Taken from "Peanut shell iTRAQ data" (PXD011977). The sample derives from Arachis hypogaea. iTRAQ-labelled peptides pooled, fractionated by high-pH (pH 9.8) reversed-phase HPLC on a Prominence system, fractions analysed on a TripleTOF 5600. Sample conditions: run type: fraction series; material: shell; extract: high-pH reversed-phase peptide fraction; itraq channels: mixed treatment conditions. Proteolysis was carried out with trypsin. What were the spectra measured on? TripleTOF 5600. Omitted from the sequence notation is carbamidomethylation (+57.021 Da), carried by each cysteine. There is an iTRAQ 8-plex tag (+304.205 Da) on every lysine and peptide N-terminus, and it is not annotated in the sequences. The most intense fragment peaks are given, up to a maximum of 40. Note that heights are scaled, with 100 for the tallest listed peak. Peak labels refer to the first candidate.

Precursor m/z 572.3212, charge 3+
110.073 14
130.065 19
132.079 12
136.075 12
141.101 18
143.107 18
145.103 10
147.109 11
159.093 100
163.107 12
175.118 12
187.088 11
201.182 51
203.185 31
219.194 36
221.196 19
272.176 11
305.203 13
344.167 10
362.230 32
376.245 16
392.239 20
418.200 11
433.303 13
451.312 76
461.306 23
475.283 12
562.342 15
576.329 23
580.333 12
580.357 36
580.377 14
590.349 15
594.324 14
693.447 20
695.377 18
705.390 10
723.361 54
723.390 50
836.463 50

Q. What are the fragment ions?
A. y1 451.312, y2 580.357, y3 693.447, b1 392.239, b3 594.324, b4 723.390, b5 836.463, y1-H2O 433.303, y2-H2O 562.342, b2-H2O 475.283, b3-H2O 576.329, b4-H2O 705.390, a4 695.377, immonium W 159.093

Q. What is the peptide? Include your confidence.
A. STTELWLEK
Confidence: confident
Competing matches: none close